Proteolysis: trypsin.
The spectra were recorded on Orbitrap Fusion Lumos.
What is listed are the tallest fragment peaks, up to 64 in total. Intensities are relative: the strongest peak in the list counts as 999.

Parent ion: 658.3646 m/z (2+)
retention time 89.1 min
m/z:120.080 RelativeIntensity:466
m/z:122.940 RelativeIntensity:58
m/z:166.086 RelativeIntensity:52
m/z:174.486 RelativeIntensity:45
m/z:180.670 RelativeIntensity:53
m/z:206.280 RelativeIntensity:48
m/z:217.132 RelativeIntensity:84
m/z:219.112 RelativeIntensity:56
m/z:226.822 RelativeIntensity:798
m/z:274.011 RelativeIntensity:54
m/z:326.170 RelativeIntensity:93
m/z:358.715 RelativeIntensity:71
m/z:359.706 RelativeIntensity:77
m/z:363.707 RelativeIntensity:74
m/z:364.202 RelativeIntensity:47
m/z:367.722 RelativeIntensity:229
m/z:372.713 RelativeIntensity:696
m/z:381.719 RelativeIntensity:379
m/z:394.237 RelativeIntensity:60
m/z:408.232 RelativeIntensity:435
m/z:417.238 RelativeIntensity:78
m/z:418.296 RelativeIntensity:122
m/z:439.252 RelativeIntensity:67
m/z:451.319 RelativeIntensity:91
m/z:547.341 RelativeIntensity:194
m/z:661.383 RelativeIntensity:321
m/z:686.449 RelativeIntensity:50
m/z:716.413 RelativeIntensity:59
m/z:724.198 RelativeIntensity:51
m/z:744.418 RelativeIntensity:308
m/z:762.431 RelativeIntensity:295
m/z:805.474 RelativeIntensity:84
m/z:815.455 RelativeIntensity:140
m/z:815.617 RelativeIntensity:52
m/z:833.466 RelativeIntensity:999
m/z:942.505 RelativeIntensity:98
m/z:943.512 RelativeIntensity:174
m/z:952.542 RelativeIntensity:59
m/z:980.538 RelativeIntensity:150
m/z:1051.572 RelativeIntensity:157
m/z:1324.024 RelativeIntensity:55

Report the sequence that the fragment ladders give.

Given a precursor m/z of 658.3646 and a charge of 2+, the neutral mass equals 1314.715 Da.

b ions: N-terminus first, starting mass one proton (1.007):
b1 418.296: +417.289 = L/I with the terminal +304.21
b2 547.341: +129.045 = E
b3 661.383: +114.042 = N
b4 762.431: +101.048 = T
b5 833.466: +71.035 = A
b6 980.538: +147.072 = F
b7 1051.572: +71.034 = A
From the last b ion to the whole peptide (MH+ - H2O): 246.14 = a gap that could be F + V

Partial sequence: [TMTpro]-LENTAFA[246.14 Da]. Read L as L or I.

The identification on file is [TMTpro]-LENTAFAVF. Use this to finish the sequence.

VF accounts for the 246.14 gap (calc. 246.137).
Peptide mass: 1314.714 Da (calculated).

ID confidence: 99%
Peak labels: 120.080: F immonium, 166.086: y1+, 219.112: internal AF, 418.296: b1+, 547.341: b2+, 661.383: b3+, 744.418: b4-H2O+, 762.431: b4+, 805.474: a5+, 815.455: b5-H2O+, 833.466: b5+, 952.542: a6+, 980.538: b6+, 1051.572: b7+